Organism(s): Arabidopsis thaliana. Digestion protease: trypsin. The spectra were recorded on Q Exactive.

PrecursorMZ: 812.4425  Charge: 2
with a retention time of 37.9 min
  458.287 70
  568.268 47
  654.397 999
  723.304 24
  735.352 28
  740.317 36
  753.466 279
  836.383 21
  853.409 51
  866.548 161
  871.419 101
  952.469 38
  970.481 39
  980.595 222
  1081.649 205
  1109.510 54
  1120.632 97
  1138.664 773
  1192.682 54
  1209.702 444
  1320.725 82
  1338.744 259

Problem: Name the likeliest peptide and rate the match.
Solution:
  DGIEAGTNLVPVSVPR, 99%

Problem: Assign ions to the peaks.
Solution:
654.397 y6
753.466 y7
866.548 y8
980.595 y9
1081.649 y10
1138.664 y11
1209.702 y12
1338.744 y13
871.419 b9
970.481 b10
1192.682 y12-NH3
1320.725 y13-H2O
853.409 b9-H2O

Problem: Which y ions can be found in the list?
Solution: y6, y7, y8, y9, y10, y11, y12 and y13.

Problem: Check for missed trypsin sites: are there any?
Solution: Zero.

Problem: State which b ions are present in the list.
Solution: b9 and b10.

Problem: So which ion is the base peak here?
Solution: m/z: 654.397 | Ion: y6 | Description: the last 6 residues (PVSVPR), charge 1+